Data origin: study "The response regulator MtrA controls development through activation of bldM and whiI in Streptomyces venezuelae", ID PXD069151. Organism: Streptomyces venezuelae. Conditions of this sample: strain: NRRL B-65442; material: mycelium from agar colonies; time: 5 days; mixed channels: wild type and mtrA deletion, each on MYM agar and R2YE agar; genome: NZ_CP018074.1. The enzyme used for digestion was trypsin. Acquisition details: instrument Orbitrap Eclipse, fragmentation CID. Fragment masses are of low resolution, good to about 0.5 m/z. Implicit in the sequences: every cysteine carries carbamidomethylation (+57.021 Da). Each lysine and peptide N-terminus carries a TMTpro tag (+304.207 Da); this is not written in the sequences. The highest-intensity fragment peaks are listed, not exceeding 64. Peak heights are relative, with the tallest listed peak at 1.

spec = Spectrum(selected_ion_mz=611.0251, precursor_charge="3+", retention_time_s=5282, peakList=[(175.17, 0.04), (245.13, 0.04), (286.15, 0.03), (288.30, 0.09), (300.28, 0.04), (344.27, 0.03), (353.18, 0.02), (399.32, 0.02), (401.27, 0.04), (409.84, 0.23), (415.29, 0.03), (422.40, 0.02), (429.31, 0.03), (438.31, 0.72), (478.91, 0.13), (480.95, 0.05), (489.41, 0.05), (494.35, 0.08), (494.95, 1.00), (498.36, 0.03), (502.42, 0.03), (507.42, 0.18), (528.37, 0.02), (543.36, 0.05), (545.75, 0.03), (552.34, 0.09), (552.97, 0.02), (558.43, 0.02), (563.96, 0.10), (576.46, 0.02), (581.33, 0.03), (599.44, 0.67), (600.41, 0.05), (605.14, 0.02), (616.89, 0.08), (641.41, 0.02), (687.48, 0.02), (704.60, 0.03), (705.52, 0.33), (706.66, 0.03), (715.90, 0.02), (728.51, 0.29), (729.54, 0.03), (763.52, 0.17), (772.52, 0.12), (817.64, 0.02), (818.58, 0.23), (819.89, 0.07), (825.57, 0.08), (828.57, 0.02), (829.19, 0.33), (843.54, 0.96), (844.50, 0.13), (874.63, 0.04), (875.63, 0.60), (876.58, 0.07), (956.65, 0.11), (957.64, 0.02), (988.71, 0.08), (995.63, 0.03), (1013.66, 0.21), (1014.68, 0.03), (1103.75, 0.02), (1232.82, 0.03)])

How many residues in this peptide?
The peptide has 14 residues.

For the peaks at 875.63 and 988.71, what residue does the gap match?
Difference 113.08, in line with leucine or isoleucine (L/I) (residue mass 113.08).

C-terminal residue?
Arginine, written R.

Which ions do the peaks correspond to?
y1+ at 175.17; y2+ at 288.30; y3+ at 401.27; y4+ at 502.42; y5+ at 599.44; y5++ at 300.28; y6+ at 728.51; y7+ at 843.54; y8+ at 956.65; y8++ at 478.91; y9+ at 1013.66; y9++ at 507.42; y10++ at 563.96; b2+ at 489.41; b3+ at 576.46; b4+ at 705.52; b5+ at 818.58; b5++ at 409.84; b6+ at 875.63; b6++ at 438.31; b7+ at 988.71; b7++ at 494.95; b8+ at 1103.75; b8++ at 552.34; b9+ at 1232.82; b9++ at 616.89; b11++ at 715.90; b12++ at 772.52; b13++ at 829.19; y7-H2O+ at 825.57; y9-H2O+ at 995.63; y9-H2O++ at 498.36; b8-H2O++ at 543.36; b12-H2O++ at 763.52; precursor-H2O+++ at 605.14; y5+ isotope at 600.41; b4+ isotope at 706.66; y6+ isotope at 729.54; y7+ isotope at 844.50; b6+ isotope at 876.58; y8+ isotope at 957.64; y9+ isotope at 1014.68

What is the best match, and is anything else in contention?
ALSELGIDEPTLLR (prob. 0.90)

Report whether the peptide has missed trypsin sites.
No, none.

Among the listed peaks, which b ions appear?
b2, b3, b4, b5, b6, b7, b8, b9, b11, b12 and b13.

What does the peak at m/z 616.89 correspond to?
m/z 616.89, ion b9++, the first 9 residues (ALSELGIDE), charge 2+.

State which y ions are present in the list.
y1, y2, y3, y4, y5, y6, y7, y8, y9 and y10.